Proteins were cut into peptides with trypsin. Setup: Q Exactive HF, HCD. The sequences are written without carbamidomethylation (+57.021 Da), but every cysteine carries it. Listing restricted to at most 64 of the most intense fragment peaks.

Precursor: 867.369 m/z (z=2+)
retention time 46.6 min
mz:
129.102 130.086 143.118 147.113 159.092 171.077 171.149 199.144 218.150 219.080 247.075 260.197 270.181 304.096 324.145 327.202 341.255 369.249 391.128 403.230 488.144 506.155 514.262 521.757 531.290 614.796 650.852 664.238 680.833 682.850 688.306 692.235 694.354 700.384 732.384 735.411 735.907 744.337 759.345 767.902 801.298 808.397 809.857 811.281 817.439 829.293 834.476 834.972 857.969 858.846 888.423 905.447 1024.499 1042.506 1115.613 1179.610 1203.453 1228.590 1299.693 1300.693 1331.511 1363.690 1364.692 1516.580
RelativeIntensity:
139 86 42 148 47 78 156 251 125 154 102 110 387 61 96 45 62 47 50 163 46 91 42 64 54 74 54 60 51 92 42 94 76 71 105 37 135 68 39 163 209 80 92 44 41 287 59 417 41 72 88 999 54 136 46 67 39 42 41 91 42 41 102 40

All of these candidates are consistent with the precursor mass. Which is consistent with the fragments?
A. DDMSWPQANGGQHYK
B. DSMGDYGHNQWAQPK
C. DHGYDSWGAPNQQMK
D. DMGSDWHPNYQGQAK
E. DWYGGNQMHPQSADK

Option D: DMGSDWHPNYQGQAK. For the b and y ions, the match counts are 2 for A, 6 for B, 2 for C, 22 for D and 2 for E.

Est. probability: 0.99
Fragment ions: 147.11 [y(1)]; 218.15 [y(2)]; 403.23 [y(4)]; 531.29 [y(5)]; 694.35 [y(6)]; 808.40 [y(7)]; 905.45 [y(8)]; 1042.51 [y(9)]; 521.76 [y(9)(2+)]; 1228.59 [y(10)]; 614.80 [y(10)(2+)]; 744.34 [y(13)(2+)]; 809.86 [y(14)(2+)]; 247.08 [b(2)]; 304.10 [b(3)]; 391.13 [b(4)]; 506.16 [b(5)]; 692.24 [b(6)]; 829.29 [b(7)]; 1203.45 [b(10)]; 1331.51 [b(11)]; 1516.58 [b(13)]; 129.10 [y(1)-H2O]; 130.09 [y(1)-NH3]; 514.26 [y(5)-NH3]; 888.42 [y(8)-NH3]; 488.14 [b(5)-H2O]; 811.28 [b(7)-H2O]; 219.08 [a(2)]; 664.24 [a(6)]; 801.30 [a(7)]; 324.15 [internal WH]; 688.31 [internal PNYQGQ]; 159.09 [W immonium]